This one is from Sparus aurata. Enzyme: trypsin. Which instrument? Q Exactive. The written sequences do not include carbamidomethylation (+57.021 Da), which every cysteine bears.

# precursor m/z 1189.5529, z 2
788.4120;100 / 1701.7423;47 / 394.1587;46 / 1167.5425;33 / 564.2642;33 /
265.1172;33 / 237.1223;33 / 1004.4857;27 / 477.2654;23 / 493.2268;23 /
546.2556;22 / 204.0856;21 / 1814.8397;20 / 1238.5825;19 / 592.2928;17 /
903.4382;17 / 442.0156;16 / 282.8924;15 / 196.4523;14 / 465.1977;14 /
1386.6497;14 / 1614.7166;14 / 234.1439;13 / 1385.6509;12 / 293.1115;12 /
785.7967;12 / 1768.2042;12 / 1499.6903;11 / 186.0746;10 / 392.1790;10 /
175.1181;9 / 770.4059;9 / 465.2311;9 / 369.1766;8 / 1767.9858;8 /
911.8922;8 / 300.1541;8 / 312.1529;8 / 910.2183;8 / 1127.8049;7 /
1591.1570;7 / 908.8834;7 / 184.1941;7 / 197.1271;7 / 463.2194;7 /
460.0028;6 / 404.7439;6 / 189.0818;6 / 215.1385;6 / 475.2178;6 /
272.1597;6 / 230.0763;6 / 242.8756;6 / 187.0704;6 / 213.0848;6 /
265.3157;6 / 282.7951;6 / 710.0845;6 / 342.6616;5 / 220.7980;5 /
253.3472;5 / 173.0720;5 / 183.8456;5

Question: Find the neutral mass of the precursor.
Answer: The m/z less the proton mass (1.00728), all multiplied by 2, is 2377.091 Da.

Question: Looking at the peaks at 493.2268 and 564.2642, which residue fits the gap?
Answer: The peaks are 71.0374 apart, matching alanine (A) with residue mass 71.0371.

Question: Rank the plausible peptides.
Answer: TYEVAISDNFAYTDPVDGSVSK
Confidence: very high
Lower-ranked matches: -

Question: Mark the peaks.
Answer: y(8) = 788.4120; y(16) = 1701.7423; b(3) = 394.1587; y(11) = 1167.5425; b(5) = 564.2642; b(2) = 265.1172; a(2) = 237.1223; y(10) = 1004.4857; y(5) = 477.2654; b(4) = 493.2268; b(5)-H2O = 546.2556; y(17) = 1814.8397; y(12) = 1238.5825; y(6) = 592.2928; y(9) = 903.4382; y(13)+i = 1386.6497; y(15) = 1614.7166; y(2) = 234.1439; y(13) = 1385.6509; internal YE = 293.1115; y(14) = 1499.6903; internal YEV = 392.1790; y(8)-H2O = 770.4059; a(4) = 465.2311; internal PVDG = 369.1766; internal EVA = 300.1541; internal DPV = 312.1529; internal PV = 197.1271; internal YEVA = 463.2194; b(4)-H2O = 475.2178; internal AIS = 272.1597; internal DN = 230.0763; internal DP = 213.0848

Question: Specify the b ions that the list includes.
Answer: b2, b3, b4 and b5.

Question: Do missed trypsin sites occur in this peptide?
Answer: Zero.

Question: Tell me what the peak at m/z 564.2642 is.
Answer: m/z 564.2642 is labelled b(5), which refers to the first 5 residues (TYEVA), charge 1+.

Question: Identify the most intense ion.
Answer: m/z 788.4120: y(8), the last 8 residues (PVDGSVSK), charge 1+.